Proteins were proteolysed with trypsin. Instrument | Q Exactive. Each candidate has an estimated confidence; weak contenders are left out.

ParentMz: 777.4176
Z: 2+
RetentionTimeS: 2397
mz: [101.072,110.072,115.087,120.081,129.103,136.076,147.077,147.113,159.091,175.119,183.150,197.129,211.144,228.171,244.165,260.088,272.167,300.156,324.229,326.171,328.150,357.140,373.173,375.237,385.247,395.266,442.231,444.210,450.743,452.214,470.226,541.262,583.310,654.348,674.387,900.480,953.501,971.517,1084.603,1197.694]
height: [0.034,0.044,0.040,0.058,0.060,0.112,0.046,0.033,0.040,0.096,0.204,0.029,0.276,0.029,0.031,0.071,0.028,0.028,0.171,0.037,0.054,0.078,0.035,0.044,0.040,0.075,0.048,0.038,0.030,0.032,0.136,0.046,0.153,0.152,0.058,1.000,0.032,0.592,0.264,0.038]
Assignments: y1 at 175.12, y3 at 375.24, y6 at 674.39, y8 at 900.48, y8++ at 450.74, y9 at 971.52, y10 at 1084.60, y11 at 1197.69, b3 at 260.09, b4 at 357.14, b5 at 470.23, b6 at 583.31, b7 at 654.35, y8-NH3++ at 442.23, y9-H2O at 953.50, b5-H2O at 452.21, int PL-CO at 183.15, int PL at 211.14, int EAV at 300.16, int PLL at 324.23, int DPL at 326.17, int PLLA at 395.27
Best hit: SGDPLLAPEAVESIR
Est. probability: 99%
Elemental formula: C67H112N18O24; Theoretical neutral mass: 1552.8097 Da; Intensity explained: 82%; Bonds covered: 8 of 14